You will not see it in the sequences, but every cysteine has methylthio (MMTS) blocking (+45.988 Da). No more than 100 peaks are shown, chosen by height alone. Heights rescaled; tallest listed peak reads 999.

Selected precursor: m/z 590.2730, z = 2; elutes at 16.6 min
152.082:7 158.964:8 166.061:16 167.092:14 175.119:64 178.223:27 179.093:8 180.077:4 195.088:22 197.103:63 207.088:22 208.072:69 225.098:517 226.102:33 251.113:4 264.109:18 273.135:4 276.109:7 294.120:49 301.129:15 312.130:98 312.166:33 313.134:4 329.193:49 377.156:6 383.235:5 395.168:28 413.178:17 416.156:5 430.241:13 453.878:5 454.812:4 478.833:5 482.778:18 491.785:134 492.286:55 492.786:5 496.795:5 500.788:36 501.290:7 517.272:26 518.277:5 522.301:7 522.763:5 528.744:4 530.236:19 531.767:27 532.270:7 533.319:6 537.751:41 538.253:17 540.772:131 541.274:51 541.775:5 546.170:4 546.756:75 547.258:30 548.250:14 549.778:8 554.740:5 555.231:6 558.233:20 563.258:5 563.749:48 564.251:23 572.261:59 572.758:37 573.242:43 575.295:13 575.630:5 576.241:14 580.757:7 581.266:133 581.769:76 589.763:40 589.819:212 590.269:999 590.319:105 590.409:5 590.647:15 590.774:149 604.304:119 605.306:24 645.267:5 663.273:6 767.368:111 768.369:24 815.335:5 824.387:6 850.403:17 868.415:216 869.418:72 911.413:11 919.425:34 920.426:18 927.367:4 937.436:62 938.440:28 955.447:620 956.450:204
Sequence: SHSTYSSTPGR
Confidence in the match: confident, 99%
Not ruled out: none
Elemental formula: C48H74N16O19
Calculated monoisotopic mass: 1178.5316 Da
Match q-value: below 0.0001
Taxon: Mus musculus
Observed mass: 1178.531 Da
Residues the ladder does not order: P9-G10
Peak annotations:
ion	m/z
y1	175.119
y3	329.193
y4	430.241
y5	517.272
y6	604.304
y7	767.368
y8	868.415
y9	955.447
y10++	546.756
b2	225.098
b3	312.130
b4	413.178
b5	576.241
b6	663.273
y3-NH3	312.166
y8-H2O	850.403
y9-H2O	937.436
y10-H2O++	537.751
b2-H2O	207.088
b3-H2O	294.120
b4-H2O	395.168
b5-H2O	558.233
b6-H2O	645.267
a2	197.103
a5	548.250
p-H2O++	581.266
p++	590.269
b2 iso1	226.102
b3 iso1	313.134
y5 iso1	518.277
y10-H2O++ iso1	538.253
y10++ iso1	547.258
p-H2O++ iso1	581.769
y6 iso1	605.306
y7 iso1	768.369
y8 iso1	869.418
y9-H2O iso1	938.440
y9 iso1	956.450

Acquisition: The biological material was derived from Mus musculus. Experimental condition: strain: TSGFP trophoblast stem cell line; material: trophoblast stem cells; genotype: Tbl1x-3xFlag overexpression; treatment: PD0325901; dose: 3 µM; extract: anti-FLAG co-immunoprecipitation of nuclear extract, on-bead digest; method: Orbitrap Fusion Lumos. Peptides were produced with trypsin as the protease. The peptide ions were fragmented by HCD.